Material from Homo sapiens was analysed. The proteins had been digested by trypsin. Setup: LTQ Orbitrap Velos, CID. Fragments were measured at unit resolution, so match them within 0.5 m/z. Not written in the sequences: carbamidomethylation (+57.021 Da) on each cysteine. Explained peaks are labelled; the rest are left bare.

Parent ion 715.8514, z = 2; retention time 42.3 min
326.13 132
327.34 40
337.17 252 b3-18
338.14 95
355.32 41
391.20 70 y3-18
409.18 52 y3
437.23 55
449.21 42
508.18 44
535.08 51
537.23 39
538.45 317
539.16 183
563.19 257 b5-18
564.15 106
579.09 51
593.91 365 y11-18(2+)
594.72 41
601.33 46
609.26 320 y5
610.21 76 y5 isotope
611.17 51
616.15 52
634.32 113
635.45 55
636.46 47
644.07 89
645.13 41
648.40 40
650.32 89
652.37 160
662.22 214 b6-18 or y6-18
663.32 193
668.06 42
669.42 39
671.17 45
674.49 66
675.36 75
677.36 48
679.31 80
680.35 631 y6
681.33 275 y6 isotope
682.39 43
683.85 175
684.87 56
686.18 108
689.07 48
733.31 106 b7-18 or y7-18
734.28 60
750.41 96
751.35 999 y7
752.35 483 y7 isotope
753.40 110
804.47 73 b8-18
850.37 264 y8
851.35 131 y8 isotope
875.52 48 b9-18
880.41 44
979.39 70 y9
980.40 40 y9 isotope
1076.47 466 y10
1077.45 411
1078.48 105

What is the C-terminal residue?
Lysine, symbol K.

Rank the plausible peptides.
EPQPEVAAAEEEK(+4.03) (prob. 99%)

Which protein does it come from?
Monocarboxylate transporter 4 (SLC16A3, O15427), residues 416 to 428.

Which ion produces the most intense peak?
The identity of the m/z 751.35 peak is y7: the last 7 residues (AAAEEEK), charge 1+.